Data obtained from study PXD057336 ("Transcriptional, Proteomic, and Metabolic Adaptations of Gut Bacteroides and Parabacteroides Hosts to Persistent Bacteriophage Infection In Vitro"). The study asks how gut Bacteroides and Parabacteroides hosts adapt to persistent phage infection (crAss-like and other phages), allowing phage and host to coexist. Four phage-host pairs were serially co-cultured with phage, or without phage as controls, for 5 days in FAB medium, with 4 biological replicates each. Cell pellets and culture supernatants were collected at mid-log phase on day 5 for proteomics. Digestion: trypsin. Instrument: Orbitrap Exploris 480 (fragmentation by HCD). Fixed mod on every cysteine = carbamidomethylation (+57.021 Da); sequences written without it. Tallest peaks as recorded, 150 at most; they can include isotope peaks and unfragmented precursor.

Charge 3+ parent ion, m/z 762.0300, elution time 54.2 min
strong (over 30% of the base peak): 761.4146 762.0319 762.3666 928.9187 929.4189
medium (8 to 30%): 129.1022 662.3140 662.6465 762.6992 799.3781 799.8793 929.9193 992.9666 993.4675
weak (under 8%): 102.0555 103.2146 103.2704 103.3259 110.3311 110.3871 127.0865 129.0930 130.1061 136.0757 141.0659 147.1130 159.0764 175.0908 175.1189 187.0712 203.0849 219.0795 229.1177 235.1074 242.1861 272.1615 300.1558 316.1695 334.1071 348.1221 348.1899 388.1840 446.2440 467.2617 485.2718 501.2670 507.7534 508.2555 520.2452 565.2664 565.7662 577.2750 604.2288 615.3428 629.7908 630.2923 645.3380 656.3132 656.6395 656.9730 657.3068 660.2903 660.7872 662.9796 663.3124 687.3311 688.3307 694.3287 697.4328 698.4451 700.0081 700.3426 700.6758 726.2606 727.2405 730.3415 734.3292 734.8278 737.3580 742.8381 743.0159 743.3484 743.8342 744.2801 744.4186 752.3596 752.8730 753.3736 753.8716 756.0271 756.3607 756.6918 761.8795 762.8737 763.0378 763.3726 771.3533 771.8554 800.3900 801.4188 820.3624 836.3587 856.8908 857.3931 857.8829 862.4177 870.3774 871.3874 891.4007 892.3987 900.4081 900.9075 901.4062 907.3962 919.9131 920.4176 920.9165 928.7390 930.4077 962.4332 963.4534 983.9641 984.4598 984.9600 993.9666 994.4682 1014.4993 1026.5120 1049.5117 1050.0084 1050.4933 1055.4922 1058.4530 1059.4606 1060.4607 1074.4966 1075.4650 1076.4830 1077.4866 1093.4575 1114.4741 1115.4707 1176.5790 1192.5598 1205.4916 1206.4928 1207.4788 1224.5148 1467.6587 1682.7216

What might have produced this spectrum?
GEIKGSDIPEEDRDYYLER (prob. 0.99)

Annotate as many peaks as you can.
102.0555 (imm(E)), 136.0757 (imm(Y)), 159.0764 (a2), 175.1189 (y1), 187.0712 (b2), 229.1177 (int. DI), 242.1861 (int. IK), 272.1615 (a3), 300.1558 (b3), 388.1840 (int. KGSD), 467.2617 (b5-H2O), 485.2718 (b5), 507.7534 (y7 2+), 508.2555 (y7 2+ isotope), 565.2664 (y8 2+), 565.7662 (y8 2+ isotope), 629.7908 (y9 2+), 630.2923 (y9 2+ isotope), 662.3140 (y16 3+), 662.6465 (y16 3+ isotope), 662.9796 (y16 3+ 2nd isotope), 663.3124 (y16 3+ 3rd isotope), 687.3311 (b7), 688.3307 (b7 isotope), 700.0081 (y17 3+), 700.3426 (y17 3+ isotope), 700.6758 (y17 3+ 2nd isotope), 734.3292 (y11-NH3 2+), 734.8278 (y11-NH3 2+ isotope), 742.8381 (y11 2+), 756.0271 (parent-H2O 3+), 756.3607 (parent-NH3 3+), 756.6918 (parent-NH3 3+ isotope), 762.0319 (parent 3+), 762.3666 (parent 3+ isotope), 762.6992 (parent 3+ 2nd isotope), 763.0378 (parent 3+ 3rd isotope), 771.3533 (b14 2+), 771.8554 (b14 2+ isotope), 799.3781 (y12 2+), 799.8793 (y12 2+ isotope), 856.8908 (y13 2+), 857.3931 (y13 2+ isotope), 891.4007 (y14-H2O 2+), 900.4081 (y14 2+), 900.9075 (y14 2+ isotope), 901.4062 (y14 2+ 2nd isotope), 919.9131 (y15-H2O 2+), 920.4176 (y15-H2O 2+ isotope), 920.9165 (y15-H2O 2+ 2nd isotope), 928.9187 (y15 2+), 929.4189 (y15 2+ isotope), 929.9193 (y15 2+ 2nd isotope), 983.9641 (y16-H2O 2+), 984.4598 (y16-NH3 2+), 984.9600 (y16-NH3 2+ isotope), 992.9666 (y16 2+), 993.4675 (y16 2+ isotope), 993.9666 (y16 2+ 2nd isotope), 994.4682 (y16 2+ 3rd isotope), 1014.4993 (y7), 1026.5120 (b10), 1049.5117 (y17 2+), 1050.0084 (y17 2+ isotope), 1055.4922 (b18 2+)